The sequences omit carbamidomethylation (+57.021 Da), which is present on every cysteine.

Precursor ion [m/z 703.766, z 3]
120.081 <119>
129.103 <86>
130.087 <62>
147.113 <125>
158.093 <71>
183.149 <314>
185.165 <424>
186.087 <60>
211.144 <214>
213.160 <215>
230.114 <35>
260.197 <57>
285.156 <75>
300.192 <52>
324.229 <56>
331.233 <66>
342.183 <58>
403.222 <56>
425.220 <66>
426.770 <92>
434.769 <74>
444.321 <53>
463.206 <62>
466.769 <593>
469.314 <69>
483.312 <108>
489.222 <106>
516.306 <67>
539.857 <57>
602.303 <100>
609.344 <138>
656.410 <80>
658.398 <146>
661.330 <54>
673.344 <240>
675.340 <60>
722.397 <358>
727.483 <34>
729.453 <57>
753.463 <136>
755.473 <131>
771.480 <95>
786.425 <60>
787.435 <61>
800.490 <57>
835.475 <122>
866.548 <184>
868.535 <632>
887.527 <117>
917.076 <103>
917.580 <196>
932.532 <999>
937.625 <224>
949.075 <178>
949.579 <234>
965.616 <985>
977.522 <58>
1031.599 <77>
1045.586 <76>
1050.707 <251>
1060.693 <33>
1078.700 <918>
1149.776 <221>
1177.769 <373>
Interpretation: VLSSIRVPIIVPIMM[Oxidation]LAIK (0.70) or VLSSIRVPIIVPIM[Oxidation]MLAIK (0.30)
The doubt is over which residue is modified.
Measured neutral mass: 2108.276 Da
Peak assignments for the first candidate:
m/z 129.103: y1-H2O
m/z 130.087: y1-NH3
m/z 147.113: y1
m/z 183.149: internal PI-CO
m/z 185.165: a2
m/z 211.144: internal PI
m/z 213.160: b2
m/z 260.197: y2
m/z 300.192: b3
m/z 324.229: internal PII
m/z 331.233: y3
m/z 342.183: internal PIM
m/z 426.770: b8^2+
m/z 434.769: y8-CH4SO^2+
m/z 444.321: y4
m/z 463.206: internal MM[Oxidation]LA
m/z 466.769: y8^2+
m/z 483.312: b9^2+
m/z 489.222: internal PIMM[Oxidation]
m/z 516.306: y9^2+
m/z 539.857: b10^2+
m/z 602.303: internal PIMM[Oxidation]L
m/z 656.410: b6
m/z 658.398: y6-CH4SO
m/z 673.344: internal PIMM[Oxidation]LA
m/z 722.397: y6
m/z 727.483: a7
m/z 755.473: b7
m/z 771.480: y7-CH4SO
m/z 835.475: y7
m/z 868.535: y8-CH4SO
m/z 917.076: y17-CH4SO^2+
m/z 917.580: y17-CH4SO^2+ 13C
m/z 932.532: y8
m/z 937.625: a9
m/z 949.075: y17^2+
m/z 949.579: y17^2+ 13C
m/z 965.616: b9
m/z 1031.599: y9
m/z 1050.707: a10
m/z 1060.693: b10-H2O
m/z 1078.700: b10
m/z 1149.776: a11
m/z 1177.769: b11

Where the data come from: Sample from Homo sapiens. Protein cleavage by trypsin. These are HCD spectra.